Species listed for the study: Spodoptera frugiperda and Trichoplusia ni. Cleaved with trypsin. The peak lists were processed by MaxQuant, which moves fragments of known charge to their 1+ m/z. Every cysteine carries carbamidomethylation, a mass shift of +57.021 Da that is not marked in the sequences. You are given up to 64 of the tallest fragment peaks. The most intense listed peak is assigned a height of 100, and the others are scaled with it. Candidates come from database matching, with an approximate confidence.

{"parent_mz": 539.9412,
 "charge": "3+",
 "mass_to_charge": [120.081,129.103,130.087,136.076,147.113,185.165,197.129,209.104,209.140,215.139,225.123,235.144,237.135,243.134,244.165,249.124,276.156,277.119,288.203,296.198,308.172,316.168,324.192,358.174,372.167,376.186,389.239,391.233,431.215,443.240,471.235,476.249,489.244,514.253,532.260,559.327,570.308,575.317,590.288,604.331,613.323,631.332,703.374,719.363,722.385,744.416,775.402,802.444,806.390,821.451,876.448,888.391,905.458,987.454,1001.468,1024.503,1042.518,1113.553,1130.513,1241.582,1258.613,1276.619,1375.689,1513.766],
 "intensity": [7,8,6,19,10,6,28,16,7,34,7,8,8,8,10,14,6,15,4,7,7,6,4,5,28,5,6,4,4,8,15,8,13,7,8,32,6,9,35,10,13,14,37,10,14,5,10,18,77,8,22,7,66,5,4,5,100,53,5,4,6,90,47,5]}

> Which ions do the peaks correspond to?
{"129.103": "y1-H2O", "130.087": "y1-NH3", "136.076": "imm(Y)", "147.113": "y1", "209.104": "internal AH", "209.140": "internal HV-CO", "215.139": "a2", "225.123": "b2-H2O", "237.135": "internal HV", "243.134": "b2", "276.156": "y2", "308.172": "internal AHV", "324.192": "b3-H2O", "372.167": "internal YAH", "389.239": "y3", "471.235": "internal VYAH", "604.331": "y5", "719.363": "y6", "806.390": "y7", "905.458": "y8", "1024.503": "y9-H2O", "1042.518": "y9", "1113.553": "y10", "1258.613": "y11-H2O", "1276.619": "y11", "1375.689": "y12"}

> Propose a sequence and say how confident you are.
1. ELVYAHVSDSQLEK 99%

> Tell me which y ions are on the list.
y1, y2, y3, y5, y6, y7, y8, y9, y10, y11 and y12.

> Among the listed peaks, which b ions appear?
b2.

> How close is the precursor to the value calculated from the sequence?
Against the calculated m/z of 539.9421, the error is -1.7 ppm.

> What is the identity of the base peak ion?
The ion y9 gives the peak at m/z 1042.518; it corresponds to the last 9 residues (HVSDSQLEK), charge 1+.